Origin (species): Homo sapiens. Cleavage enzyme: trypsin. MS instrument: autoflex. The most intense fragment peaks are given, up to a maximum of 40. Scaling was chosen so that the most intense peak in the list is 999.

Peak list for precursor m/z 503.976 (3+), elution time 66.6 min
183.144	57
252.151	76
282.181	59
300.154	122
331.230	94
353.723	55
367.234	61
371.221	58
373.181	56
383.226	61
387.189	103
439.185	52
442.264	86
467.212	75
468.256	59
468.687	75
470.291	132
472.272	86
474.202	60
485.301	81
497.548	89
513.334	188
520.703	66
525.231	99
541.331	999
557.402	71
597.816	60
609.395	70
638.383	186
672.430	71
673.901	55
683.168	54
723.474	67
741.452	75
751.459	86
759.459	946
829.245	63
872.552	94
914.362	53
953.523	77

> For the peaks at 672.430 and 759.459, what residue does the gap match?
gap=87.029; residue=serine (S); residue mass=87.032

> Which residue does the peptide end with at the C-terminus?
Lysine (K).

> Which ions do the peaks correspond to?
331.230 y3 +AIK, 557.402 y5 +II, 672.430 y6 +D, 759.459 y7 +S, 872.552 y8 +I, 485.301 y9++ +P, 371.221 b3 +KLE, 470.291 b4 +V, 541.331 b5 +A, 638.383 b6 +P, 751.459 b7 +I, 953.523 b9 +SD, 741.452 y7-H2O, 367.234 b7-H2O++, 468.256 b9-H2O++, 673.901 b13-NH3++, 513.334 a5, 723.474 a7, 282.181 internal API, 300.154 internal EVA

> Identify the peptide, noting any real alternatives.
* KLEVAPISDIIAIK	99%